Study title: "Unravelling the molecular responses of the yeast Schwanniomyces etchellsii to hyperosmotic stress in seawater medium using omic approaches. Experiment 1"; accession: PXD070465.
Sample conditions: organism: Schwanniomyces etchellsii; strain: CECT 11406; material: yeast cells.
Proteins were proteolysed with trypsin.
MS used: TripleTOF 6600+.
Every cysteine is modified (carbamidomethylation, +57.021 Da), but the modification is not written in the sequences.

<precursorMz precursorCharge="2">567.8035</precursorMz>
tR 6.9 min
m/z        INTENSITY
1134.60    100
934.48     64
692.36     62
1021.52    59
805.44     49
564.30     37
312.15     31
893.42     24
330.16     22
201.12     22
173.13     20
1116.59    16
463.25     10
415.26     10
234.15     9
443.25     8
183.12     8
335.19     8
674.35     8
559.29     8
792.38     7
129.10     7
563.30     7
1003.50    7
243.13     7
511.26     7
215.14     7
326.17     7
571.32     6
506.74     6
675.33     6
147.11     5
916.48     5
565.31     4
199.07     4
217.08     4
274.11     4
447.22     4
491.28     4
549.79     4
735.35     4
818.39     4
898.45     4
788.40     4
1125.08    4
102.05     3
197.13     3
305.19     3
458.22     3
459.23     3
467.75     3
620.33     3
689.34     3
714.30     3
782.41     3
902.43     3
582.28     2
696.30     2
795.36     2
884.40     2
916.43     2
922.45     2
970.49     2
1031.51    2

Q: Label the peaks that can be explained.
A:
y1 +K 147.11
y2 +S 234.15
y3 +T 335.19
y4 +Q 463.25
y5 +T 564.30
y6 +Q 692.36
y7 +I 805.44
y8 +E 934.48
y8++ 467.75
y9 +S 1021.52
y9++ 511.26
b2 +LS 201.12
b3 +E 330.16
b4 +I 443.25
b5 +Q 571.32
y6-H2O 674.35
y6-NH3 675.33
y8-H2O 916.48
y8-NH3++ 459.23
y9-H2O 1003.50
b2-H2O 183.12
b3-H2O 312.15
b7-H2O 782.41
b9-H2O 970.49
a2 173.13
a4 415.26
precursor-NH3++ 559.29
precursor 1134.60
internal SE-H2O 199.07
internal SE 217.08
immonium E 102.05

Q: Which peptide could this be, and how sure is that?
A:
- LSEIQTQTSK (99%)

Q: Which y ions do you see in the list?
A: y1, y2, y3, y4, y5, y6, y7, y8 and y9.

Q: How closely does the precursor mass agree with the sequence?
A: m/z (calc) = 567.8037; error = -0.3 ppm.